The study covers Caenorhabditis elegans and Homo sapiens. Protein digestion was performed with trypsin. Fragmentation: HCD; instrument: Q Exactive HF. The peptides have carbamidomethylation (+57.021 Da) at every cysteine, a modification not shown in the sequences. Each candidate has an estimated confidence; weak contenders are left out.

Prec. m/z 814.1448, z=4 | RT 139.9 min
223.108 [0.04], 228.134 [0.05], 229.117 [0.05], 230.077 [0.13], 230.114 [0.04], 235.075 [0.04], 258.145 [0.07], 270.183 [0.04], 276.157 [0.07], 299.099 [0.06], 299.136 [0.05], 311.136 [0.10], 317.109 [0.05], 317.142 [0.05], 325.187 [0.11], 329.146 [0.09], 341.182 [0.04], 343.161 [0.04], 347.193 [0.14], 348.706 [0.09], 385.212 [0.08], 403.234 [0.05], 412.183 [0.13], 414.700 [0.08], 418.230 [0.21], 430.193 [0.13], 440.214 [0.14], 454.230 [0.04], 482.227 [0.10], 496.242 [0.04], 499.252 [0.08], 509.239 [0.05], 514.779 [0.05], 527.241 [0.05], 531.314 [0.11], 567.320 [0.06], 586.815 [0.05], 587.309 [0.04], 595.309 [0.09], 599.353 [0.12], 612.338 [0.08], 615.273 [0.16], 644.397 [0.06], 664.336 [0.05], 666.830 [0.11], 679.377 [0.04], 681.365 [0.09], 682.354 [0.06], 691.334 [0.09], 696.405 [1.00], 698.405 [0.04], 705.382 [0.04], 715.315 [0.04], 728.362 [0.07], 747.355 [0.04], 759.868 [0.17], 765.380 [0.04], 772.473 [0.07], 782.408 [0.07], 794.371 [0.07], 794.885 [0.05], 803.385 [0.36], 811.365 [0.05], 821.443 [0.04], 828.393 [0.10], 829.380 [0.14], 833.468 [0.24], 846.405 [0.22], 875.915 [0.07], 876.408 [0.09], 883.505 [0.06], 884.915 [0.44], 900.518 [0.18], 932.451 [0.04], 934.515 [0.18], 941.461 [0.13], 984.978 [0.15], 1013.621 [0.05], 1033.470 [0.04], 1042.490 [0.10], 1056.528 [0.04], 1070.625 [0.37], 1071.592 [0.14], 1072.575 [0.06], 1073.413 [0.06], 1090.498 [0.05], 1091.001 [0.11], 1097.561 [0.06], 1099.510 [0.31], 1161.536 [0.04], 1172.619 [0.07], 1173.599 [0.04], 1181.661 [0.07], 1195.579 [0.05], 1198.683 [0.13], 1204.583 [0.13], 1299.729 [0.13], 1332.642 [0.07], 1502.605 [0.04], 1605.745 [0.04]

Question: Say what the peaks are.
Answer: 403.234 [y(3)], 599.353 [y(5)], 696.405 [y(6)], 348.706 [y(6)^2+], 833.468 [y(7)], 934.515 [y(8)], 1172.619 [y(10)], 586.815 [y(10)^2+], 1332.642 [y(11)], 666.830 [y(11)^2+], 759.868 [y(12)^2+], 1605.745 [y(13)], 803.385 [y(13)^2+], 884.915 [y(14)^2+], 941.461 [y(15)^2+], 984.978 [y(16)^2+], 1042.490 [y(17)^2+], 1099.510 [y(18)^2+], 1204.583 [y(20)^2+], 270.183 [b(3)], 385.212 [b(4)], 499.252 [b(5)], 612.338 [b(6)], 846.405 [b(8)], 1056.528 [b(10)], 679.377 [y(6)-NH3], 794.371 [y(13)-H2O^2+], 875.915 [y(14)-H2O^2+], 876.408 [y(14)-NH3^2+], 932.451 [y(15)-H2O^2+], 1033.470 [y(17)-H2O^2+], 1090.498 [y(18)-H2O^2+], 1091.001 [y(18)-NH3^2+], 1195.579 [y(20)-H2O^2+], 482.227 [b(5)-NH3], 595.309 [b(6)-NH3], 681.365 [b(7)-H2O], 782.408 [b(8)-CH4SO], 828.393 [b(8)-H2O], 829.380 [b(8)-NH3], 228.134 [internal NL], 229.117 [internal VE], 230.077 [internal DN], 235.075 [internal SM[Oxidation]], 299.099 [internal NDS-H2O], 317.109 [internal NDS], 325.187 [internal PIN], 329.146 [internal VDN], 343.161 [internal DNL], 430.193 [internal DNLS], 440.214 [internal PIND]

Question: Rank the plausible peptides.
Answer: LGVDNLSM[Oxidation]PINDSLYSWCTHTHPPVVER, 99%

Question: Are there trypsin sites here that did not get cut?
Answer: No.